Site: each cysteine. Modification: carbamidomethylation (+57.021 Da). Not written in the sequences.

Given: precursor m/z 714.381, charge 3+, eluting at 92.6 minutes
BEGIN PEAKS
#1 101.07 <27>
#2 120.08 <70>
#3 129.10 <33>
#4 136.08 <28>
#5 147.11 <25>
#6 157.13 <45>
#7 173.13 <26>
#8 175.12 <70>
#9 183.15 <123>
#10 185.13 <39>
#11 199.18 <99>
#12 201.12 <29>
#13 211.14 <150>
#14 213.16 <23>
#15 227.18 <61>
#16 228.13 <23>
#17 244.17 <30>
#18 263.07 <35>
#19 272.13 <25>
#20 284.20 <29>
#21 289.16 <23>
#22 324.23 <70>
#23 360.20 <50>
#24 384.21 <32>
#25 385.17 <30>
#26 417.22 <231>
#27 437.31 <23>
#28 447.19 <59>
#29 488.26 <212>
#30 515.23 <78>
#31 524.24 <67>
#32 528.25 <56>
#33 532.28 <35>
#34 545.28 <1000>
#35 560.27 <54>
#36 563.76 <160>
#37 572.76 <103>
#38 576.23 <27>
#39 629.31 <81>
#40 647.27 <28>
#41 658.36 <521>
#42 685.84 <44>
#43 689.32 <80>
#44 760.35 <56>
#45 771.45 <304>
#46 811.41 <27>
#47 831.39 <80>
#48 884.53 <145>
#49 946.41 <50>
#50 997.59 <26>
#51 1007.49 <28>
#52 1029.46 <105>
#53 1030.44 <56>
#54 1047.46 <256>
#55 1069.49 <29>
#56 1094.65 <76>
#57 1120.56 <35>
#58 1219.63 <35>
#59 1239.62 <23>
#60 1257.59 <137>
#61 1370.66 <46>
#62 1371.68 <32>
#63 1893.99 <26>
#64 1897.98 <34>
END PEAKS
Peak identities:
mz,ion
175.12,y1
289.16,y2
360.20,y3
417.22,y4
488.26,y5
545.28,y6
658.36,y7
771.45,y8
884.53,y9
1094.65,y11
185.13,b2
447.19,b4
560.27,b5
689.32,b6
760.35,b7
831.39,b8
946.41,b9
1047.46,b10
1257.59,b12
272.13,y2-NH3
528.25,y6-NH3
1029.46,b10-H2O
157.13,a2
532.28,a5
183.15,int. PL-CO
199.18,int. LL-CO
211.14,int. PL
227.18,int. LL
263.07,int. DM(ox)
284.20,int. LIG
324.23,int. PLL
385.17,int. ADTP
Sequence: AIDM(ox)IEAADTPLLLIGAGANR [99%]
Mods: oxidation on M4
Monoisotopic mass: 2140.1198 Da
Cleavages seen: 17 of 20
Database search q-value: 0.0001
Stretches of unproven order: A1-I2, D3-M4, P11-L12

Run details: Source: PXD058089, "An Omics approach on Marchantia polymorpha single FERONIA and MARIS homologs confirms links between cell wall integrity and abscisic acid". This one is from Marchantia polymorpha. Sample details: run type: fraction series; material: thallus with rhizoids; pooled conditions: Tak-1, Tak-2, Mpfer-1, Mpmri-1; extract: strong cation exchange fractionation; fraction: SCX fraction 6. The protein sample was treated with trypsin for digestion. The instrument in this experiment was Q Exactive Plus; ions were fragmented by HCD.